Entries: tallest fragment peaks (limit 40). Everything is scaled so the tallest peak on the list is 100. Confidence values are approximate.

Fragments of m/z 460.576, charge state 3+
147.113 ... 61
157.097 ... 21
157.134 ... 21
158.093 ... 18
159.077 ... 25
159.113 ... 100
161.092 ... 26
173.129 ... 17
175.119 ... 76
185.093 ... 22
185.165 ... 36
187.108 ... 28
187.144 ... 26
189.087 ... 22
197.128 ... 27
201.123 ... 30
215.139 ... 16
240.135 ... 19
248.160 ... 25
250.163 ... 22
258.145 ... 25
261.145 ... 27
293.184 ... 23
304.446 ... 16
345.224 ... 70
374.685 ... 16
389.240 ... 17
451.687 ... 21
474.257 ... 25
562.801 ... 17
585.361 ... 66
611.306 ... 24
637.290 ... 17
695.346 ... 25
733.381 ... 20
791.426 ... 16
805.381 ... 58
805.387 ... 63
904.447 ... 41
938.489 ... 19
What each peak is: y1 at 147.113 | y3 at 389.240 | y5 at 585.361 | y5++ at 293.184 | y8 at 938.489 | y10++ at 562.801 | b2 at 159.077 | y2-H2O at 258.145 | PSVESH internal at 637.290
Call: SAPSVESHPVLEK (confidence 0.99)
Modified residues: none
Monoisotopic mass: 1378.7092 Da
Matched intensity: 22%
From protein: YTH domain-containing family protein 1 (YTHDF1, Q9BYJ9)
Position in protein: 358-370
Order not fixed by the main ion series: S1-A2, S4-V5, E6-H8, P9-V10, L11-E12

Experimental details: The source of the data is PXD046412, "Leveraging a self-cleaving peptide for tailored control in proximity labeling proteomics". The material is from Homo sapiens. Conditions of this sample: material: cells; extract: streptavidin pull-down of biotinylated proteins. The peptides come from proteins digested with trypsin. Measured on Q Exactive HF. Fragments with a clear isotope pattern were recalculated as singly charged ions.